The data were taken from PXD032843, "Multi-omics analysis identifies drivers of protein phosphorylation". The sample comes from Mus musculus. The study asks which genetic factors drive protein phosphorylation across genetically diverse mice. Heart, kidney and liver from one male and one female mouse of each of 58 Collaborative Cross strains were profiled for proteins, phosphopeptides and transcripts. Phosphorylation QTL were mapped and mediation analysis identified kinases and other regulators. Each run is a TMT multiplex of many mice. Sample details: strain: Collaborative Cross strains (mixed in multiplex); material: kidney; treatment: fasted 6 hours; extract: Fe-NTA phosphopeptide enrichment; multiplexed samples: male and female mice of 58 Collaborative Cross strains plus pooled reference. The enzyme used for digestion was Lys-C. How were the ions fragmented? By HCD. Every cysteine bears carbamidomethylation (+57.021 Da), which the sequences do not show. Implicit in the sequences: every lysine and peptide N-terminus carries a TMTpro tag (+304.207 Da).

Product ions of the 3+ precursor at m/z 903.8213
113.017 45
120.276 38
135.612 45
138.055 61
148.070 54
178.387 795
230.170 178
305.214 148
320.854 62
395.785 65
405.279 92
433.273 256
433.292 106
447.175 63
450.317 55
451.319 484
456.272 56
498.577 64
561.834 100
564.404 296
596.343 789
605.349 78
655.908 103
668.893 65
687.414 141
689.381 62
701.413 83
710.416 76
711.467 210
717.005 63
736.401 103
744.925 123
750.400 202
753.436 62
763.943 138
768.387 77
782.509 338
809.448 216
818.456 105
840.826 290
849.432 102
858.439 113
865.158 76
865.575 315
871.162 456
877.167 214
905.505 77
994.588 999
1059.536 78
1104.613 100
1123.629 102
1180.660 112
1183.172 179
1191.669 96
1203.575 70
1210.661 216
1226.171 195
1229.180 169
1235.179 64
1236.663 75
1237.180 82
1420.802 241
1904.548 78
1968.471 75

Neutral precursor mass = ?
Taking the proton mass 1.00728 off the m/z and then multiplying by 3 gives 2708.442 Da.

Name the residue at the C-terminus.
That is lysine (K).

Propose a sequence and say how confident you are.
QKPCS(ph)PLSEPDAFLK 99%

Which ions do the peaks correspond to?
- y1 +K, 451.319
- y2 +L, 564.404
- y3 +F, 711.467
- y4 +A, 782.509
- y6 +PD, 994.588
- y7 +E, 1123.629
- y8 +S, 1210.661
- y10 +PL, 1420.802
- b1 +Q, 433.273
- b2 +K, 865.575
- b2 2+, 433.292
- b4 2+ +PC, 561.834
- b7 2+ +S(ph)PL, 750.400
- b9 2+ +SE, 858.439
- b5-H3PO4, 1191.669
- b5-H3PO4 2+, 596.343
- b7-H3PO4 2+, 701.413
- b8-H3PO4 2+, 744.925
- b9-H3PO4 2+, 809.448
- b9-H2O 2+, 849.432
- a1, 405.279
- p-H3PO4 3+, 871.162
- cleaved tag, 305.214